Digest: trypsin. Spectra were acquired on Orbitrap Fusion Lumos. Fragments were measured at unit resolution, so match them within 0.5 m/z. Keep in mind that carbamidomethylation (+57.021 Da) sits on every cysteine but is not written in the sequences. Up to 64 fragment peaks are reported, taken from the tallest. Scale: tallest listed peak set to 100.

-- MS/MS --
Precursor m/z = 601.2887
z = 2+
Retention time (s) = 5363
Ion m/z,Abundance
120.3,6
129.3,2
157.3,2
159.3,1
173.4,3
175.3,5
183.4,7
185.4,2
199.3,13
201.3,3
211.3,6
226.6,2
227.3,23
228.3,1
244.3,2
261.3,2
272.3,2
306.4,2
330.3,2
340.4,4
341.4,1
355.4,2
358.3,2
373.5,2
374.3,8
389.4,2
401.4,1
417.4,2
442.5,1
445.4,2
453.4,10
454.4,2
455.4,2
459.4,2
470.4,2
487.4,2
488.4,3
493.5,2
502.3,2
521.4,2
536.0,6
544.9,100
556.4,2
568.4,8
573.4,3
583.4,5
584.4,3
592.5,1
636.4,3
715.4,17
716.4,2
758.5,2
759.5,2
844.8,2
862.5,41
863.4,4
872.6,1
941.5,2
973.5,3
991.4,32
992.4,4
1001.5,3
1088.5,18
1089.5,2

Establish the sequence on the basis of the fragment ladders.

The precursor, m/z 601.2887 with charge state 2+, has neutral mass 1200.563 Da.

y ions in order from the C-terminus, measured from water plus a proton (19.018):
y1 175.3: +156.3 = R
y3 453.4: +278.1 = a gap that could be D + Y, or F + M, or M + M(+15.99)
y4 568.4: +115.0 = D
y5 715.4: +147.0 = F
y6 862.5: +147.1 = F
y7 991.4: +128.9 = E
y8 1088.5: +97.1 = P
From the last y ion to the intact peptide (MH+): 113.1 = L/I

Reading the b ions from the N-terminus, with a proton (1.007) as the start:
b2 211.3: +210.3 = a gap that could be L/I + P
b3 340.4: +129.1 = E
b4 487.4: +147.0 = F

Result: LPEFFD<gap 278.1>R, incomplete where a mass is shown. Each L may be isoleucine.

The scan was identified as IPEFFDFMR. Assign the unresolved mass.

278.1 = FM (calculated 278.109)
Total: 1200.564 Da calculated, 1200.563 Da from the precursor.

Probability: 99%
Ion assignments:
imm. F 120.3
y1 175.3
a2 183.4
b2 211.3
b3 340.4
y3 453.4
y3 iso1 454.4
b4 487.4
y8^2 544.9
y4 568.4
y5 715.4
y5 iso1 716.4
y6 862.5
y6 iso1 863.4
y7-18 973.5
y7 991.4
y7 iso1 992.4
y8 1088.5
y8 iso1 1089.5